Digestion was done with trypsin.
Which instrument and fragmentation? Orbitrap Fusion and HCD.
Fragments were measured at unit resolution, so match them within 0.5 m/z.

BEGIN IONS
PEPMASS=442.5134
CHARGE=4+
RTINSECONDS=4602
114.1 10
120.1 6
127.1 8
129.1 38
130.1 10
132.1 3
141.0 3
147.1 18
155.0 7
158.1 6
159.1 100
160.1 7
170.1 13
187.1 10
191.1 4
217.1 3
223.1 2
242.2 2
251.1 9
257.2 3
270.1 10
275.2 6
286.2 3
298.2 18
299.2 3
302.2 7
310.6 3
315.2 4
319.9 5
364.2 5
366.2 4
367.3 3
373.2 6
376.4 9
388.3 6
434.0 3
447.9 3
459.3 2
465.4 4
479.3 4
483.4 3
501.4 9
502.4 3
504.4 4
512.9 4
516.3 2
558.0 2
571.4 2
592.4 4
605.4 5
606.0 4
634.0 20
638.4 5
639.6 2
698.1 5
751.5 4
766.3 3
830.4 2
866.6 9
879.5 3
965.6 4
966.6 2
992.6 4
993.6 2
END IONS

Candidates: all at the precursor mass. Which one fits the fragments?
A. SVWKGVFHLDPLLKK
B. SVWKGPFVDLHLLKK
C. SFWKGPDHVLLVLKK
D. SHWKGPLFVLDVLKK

B, sequence SVWKGPFVDLHLLKK. Count of matched b and y ions: 13 for A, 21 for B, 5 for C and 7 for D.

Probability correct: 0.99
Assigned peaks: 147.1 y1; 275.2 y2; 388.3 y3; 501.4 y4; 638.4 y5; 751.5 y6; 376.4 y6²⁺; 866.6 y7; 434.0 y7²⁺; 965.6 y8; 605.4 y10²⁺; 187.1 b2; 373.2 b3; 129.1 y1-H2O; 257.2 y2-H2O; 170.1 b2-NH3; 251.1 b4²⁺ or y4²⁺; 634.0 y11²⁺ or b11²⁺; 120.1 imm. F; 159.1 imm. W; 502.4 y4 M+1; 639.6 y5 M+1; 966.6 y8 M+1